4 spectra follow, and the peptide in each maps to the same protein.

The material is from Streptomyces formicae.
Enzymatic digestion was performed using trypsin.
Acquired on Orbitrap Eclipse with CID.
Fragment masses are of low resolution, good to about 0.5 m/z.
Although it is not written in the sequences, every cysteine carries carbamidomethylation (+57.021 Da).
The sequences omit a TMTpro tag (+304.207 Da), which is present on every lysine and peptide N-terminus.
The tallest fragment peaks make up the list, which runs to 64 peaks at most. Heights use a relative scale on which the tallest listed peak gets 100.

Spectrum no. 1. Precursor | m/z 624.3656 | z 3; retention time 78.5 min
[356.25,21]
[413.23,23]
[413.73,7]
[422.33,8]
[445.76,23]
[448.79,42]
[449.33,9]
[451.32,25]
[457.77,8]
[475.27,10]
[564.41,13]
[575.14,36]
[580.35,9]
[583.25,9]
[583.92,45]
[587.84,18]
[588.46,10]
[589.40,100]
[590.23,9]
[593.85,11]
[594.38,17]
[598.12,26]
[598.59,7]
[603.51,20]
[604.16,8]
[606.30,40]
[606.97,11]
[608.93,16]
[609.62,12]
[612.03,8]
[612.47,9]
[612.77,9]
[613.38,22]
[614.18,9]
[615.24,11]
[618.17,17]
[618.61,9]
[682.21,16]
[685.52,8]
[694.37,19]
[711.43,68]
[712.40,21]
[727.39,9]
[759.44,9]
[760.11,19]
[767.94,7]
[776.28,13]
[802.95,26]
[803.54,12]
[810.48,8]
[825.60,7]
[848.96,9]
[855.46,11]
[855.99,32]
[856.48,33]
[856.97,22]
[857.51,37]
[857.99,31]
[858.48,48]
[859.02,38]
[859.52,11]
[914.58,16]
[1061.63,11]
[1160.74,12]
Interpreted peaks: 711.43 y6, 448.79 b7-H2O 2+, 356.25 y6 2+, 712.40 y6 isotope, 694.37 y6-NH3, 914.58 b7, 1160.74 b9, 1061.63 b8, 593.85 y11 2+, 475.27 b2, 727.39 y14 2+, 848.96 b14 2+, 618.61 prec-H2O 3+, 422.33 b6 2+, 457.77 b7 2+, 810.48 y7, 685.52 b4, 825.60 b6-H2O
Call: LGPLGTAFVPGERPR (0.99)

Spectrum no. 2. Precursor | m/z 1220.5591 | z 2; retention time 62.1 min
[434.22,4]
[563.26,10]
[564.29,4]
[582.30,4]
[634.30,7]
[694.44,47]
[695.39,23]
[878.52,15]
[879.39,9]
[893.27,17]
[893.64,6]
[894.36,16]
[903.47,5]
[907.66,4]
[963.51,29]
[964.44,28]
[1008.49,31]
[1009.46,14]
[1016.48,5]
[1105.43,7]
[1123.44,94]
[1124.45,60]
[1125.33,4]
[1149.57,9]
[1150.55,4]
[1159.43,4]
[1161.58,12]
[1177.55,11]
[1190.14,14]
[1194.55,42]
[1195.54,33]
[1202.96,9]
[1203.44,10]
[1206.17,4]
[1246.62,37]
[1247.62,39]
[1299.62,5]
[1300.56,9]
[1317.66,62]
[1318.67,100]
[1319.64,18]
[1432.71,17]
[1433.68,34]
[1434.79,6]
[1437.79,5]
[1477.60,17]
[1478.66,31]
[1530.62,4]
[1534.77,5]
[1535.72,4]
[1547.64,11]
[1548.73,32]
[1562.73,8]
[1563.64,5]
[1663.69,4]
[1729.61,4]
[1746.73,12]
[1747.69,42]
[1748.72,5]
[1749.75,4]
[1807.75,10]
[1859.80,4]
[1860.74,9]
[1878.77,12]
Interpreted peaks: 1123.44 b8, 1317.66 y13, 1124.45 b8 isotope, 694.44 y6, 1194.55 b9, 1246.62 y12, 1195.54 b9 isotope, 1008.49 b7, 963.51 y9, 695.39 y6 isotope, 1432.71 y14, 893.27 b6, 1477.60 b12, 1009.46 b7 isotope, 1746.73 b15, 1547.64 y15, 1177.55 b9-NH3, 563.26 b2 or y5-H2O, 1149.57 y11, 1300.56 y13-NH3, 1860.74 y19-NH3, 634.30 b3, 1105.43 b8-H2O, 1534.77 b13, 1299.62 y13-H2O, 1530.62 y15-NH3, 1150.55 y11 isotope, 434.22 b1, 1535.72 b13 isotope
Call: EEAGSDDDAPGEGPDIGSYVR (0.99)

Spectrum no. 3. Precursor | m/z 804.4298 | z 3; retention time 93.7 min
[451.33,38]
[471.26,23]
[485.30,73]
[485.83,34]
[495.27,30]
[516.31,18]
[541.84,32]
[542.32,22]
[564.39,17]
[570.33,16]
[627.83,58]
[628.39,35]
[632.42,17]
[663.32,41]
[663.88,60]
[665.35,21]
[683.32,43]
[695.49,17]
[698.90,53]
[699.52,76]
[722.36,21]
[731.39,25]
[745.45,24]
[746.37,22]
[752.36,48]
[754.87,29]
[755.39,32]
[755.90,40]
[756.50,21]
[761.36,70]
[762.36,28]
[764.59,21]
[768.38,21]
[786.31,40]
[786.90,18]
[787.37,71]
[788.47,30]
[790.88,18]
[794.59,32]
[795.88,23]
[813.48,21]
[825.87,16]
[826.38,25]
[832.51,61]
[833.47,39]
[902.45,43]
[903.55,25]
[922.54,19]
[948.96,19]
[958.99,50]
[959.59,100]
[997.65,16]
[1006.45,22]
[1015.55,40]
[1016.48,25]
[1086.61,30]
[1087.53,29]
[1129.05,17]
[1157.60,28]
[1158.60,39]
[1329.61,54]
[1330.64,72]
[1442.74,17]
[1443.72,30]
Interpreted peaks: 485.30 b6 2+, 787.37 y7, 761.36 b4, 832.51 b5, 1329.61 y13, 698.90 b11 2+, 902.45 y8, 663.32 b10 2+, 1015.55 y9, 755.90 b12 2+, 833.47 b5 isotope, 541.84 b7 2+, 1086.61 y10, 788.47 y7 isotope, 762.36 b4 isotope, 1157.60 y11, 826.38 y16 2+, 1016.48 y9 isotope, 903.55 y8 isotope, 1006.45 b17 2+, 722.36 y14 2+, 665.35 y13 2+, 948.96 b16 2+, 790.88 y15 2+, 516.31 y4, 1442.74 y14, 632.42 b3, 570.33 b8 2+ or y11-H2O 2+
Call: DIVEAHLGDAALDGVDDLLR (0.99)

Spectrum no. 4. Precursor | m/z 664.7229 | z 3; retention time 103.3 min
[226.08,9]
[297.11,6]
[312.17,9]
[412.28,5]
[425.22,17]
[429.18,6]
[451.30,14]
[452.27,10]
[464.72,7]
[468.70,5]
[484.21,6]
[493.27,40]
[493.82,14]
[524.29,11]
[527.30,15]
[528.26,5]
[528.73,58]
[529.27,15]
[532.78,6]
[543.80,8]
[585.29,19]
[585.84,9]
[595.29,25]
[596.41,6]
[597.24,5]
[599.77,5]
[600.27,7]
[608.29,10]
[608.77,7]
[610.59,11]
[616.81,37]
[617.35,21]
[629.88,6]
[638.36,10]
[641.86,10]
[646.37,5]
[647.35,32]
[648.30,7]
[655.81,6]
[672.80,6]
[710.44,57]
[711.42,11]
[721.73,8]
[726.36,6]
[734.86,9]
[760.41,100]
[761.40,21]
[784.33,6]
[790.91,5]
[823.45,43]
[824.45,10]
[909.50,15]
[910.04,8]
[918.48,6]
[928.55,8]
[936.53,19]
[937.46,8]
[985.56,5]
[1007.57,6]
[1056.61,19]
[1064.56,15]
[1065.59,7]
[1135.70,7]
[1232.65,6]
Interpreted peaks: 760.41 b5, 528.73 b9 2+, 710.44 y6, 823.45 y7, 493.27 b8 2+, 616.81 y12 2+, 647.35 b4, 595.29 y5, 761.40 b5 isotope, 1056.61 b9, 585.29 b10 2+, 936.53 y8, 425.22 y3, 909.50 b16 2+, 1064.56 y10, 524.29 y4, 711.42 y6 isotope, 824.45 y7 isotope, 641.86 b11 2+, 608.29 y12-NH3 2+ or y12-H2O 2+, 312.17 y2, 734.86 b13 2+, 937.46 y8 isotope, 928.55 b7, 1065.59 y10 isotope, 648.30 b4 isotope, 1135.70 y11, 596.41 y5 isotope, 1007.57 y9, 784.33 b14 2+, 918.48 y8-H2O, 532.78 y10 2+, 484.21 b8-H2O 2+, 1232.65 y12, 468.70 y8 2+, 985.56 b8, 412.28 y7 2+
Call: GGLDLPAGALLDAVLHR (0.99)

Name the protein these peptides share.
MoxR-like ATPase (KY5_6770c, A0A291QJP4).

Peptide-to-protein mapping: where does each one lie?
EEAGSDDDAPGEGPDIGSYVR (131-151), LGPLGTAFVPGERPR (152-166), DIVEAHLGDAALDGVDDLLR (267-286), GGLDLPAGALLDAVLHR (311-327).

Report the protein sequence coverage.
73 of 332 residues, which is 22%.